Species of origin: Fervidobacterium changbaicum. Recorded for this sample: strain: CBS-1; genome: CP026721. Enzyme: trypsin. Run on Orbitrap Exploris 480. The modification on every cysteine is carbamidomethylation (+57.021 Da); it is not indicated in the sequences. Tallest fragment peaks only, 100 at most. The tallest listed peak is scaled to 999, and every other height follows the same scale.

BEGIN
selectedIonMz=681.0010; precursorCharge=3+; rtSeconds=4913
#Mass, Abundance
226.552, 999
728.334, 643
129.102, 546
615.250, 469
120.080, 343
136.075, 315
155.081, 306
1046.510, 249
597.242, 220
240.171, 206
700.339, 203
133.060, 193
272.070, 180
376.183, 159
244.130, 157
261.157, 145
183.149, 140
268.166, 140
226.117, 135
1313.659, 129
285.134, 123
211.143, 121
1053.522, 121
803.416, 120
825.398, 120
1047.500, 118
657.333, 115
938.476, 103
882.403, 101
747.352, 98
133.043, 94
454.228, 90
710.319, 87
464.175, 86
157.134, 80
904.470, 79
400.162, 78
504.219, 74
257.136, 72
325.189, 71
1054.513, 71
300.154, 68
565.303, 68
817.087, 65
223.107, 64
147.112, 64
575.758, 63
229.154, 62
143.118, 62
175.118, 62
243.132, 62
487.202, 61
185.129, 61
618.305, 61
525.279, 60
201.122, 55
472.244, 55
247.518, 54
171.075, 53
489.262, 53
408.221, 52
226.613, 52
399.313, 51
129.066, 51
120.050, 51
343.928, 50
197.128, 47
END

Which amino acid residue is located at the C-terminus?
N = asparagine.

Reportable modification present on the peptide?
Modifications to report: none.

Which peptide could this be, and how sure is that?
HFDSQIPGIGELEEIDKN
Conf.: 99%
Other possibilities: none found

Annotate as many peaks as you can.
- 728.334: b6
- 615.250: b5
- 120.080: immonium F
- 1046.510: y9
- 597.242: b5-H2O
- 700.339: a6
- 133.060: y1
- 376.183: y3
- 244.130: y2-NH3
- 261.157: y2
- 268.166: internal-IPG
- 1313.659: y12
- 285.134: b2
- 825.398: b7
- 657.333: y12++
- 882.403: b8
- 747.352: y6
- 454.228: internal-PGIGE
- 710.319: b6-H2O
- 400.162: b3
- 257.136: a2
- 325.189: internal-PGIG
- 300.154: internal-IGE
- 487.202: b4
- 618.305: y5
- 472.244: y4-NH3
- 489.262: y4

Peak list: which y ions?
y1, y2, y3, y4, y5, y6, y9 and y12.

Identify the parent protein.
Methionine--tRNA ligase (metG, A0ABX5QQR1), residues 369 to 386.